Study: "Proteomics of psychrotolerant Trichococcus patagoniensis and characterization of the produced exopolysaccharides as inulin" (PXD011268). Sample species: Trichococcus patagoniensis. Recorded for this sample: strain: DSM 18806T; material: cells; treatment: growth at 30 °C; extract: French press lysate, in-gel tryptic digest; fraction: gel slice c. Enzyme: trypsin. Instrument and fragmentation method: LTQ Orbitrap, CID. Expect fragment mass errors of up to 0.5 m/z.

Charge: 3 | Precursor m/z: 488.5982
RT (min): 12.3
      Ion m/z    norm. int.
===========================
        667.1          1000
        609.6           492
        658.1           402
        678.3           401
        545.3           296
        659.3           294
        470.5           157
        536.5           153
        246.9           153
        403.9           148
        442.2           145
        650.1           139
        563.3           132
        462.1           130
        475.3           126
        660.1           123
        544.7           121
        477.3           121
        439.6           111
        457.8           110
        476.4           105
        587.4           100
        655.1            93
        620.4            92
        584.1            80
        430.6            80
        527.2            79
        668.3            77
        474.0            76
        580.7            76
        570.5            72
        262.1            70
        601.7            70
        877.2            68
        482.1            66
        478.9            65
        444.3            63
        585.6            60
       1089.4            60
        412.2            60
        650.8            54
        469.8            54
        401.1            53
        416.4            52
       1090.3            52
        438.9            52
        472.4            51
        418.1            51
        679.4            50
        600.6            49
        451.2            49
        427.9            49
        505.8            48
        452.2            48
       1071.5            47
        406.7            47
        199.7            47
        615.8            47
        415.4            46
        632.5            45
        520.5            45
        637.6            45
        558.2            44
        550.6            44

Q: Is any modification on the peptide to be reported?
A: No modifications to list.

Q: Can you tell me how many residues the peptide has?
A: The peptide is 13 residues long.

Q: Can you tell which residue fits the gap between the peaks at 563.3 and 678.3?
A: It works out to 115.0, which fits aspartate (D) (residue mass 115.0).

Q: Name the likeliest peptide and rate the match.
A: MDKVIAKDTTVDK, confident, 99%

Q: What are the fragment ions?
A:
246.9 b2+
262.1 y2+
403.9 y7++
439.6 y8++
442.2 b8-H2O++
451.2 b8++
462.1 y4+
536.5 y10-H2O++
545.3 y10++
563.3 y5+
587.4 b5+
601.7 b11++
609.6 y11++
658.1 b6+ or y12-H2O++
667.1 y12++
678.3 y6+
679.4 y6+ M+1
1089.4 y10+
1090.3 y10+ M+1

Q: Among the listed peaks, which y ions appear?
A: y2, y4, y5, y6, y7, y8, y10, y11 and y12.

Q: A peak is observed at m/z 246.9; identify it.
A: Peak m/z 246.9 -> b2+: the first 2 residues (MD), charge 1+.